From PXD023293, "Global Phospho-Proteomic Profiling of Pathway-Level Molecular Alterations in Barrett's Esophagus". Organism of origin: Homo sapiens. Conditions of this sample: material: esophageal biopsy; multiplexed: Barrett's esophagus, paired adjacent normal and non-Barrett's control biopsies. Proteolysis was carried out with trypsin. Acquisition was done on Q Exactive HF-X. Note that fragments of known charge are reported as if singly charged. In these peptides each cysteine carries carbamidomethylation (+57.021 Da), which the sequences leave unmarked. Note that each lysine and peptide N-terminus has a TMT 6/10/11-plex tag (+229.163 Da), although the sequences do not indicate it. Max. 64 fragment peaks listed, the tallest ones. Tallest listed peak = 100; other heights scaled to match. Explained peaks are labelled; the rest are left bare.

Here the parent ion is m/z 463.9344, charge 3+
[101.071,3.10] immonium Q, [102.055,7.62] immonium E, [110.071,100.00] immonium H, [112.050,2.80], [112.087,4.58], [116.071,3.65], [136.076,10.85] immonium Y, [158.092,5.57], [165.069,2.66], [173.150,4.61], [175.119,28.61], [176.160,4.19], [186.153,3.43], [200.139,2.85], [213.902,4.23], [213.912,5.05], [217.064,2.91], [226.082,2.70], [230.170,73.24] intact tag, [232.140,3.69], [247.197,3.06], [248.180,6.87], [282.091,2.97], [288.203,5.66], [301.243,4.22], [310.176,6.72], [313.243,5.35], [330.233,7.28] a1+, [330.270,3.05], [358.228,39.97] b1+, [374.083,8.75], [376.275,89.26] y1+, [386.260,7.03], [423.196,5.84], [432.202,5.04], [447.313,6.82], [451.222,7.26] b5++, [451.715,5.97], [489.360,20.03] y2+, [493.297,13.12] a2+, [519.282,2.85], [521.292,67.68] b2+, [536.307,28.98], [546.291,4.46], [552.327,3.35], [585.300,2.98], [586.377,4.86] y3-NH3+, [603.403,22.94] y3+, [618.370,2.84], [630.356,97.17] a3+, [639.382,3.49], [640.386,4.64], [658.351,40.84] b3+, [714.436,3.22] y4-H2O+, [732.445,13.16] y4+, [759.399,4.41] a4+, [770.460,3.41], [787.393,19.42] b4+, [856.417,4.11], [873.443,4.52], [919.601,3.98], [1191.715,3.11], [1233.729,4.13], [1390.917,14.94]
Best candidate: QYHENIK (99%)
Mods: only the fixed ones
Molecular formula: C57[13C]8H102N14[15N]2O17
Calculated monoisotopic mass: 1388.7818 Da
Mass error: -0.3 ppm
Intensity explained: 72%
Bond coverage: 6 of 6
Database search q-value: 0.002
Species: Homo sapiens
Neutral mass: 1388.781 Da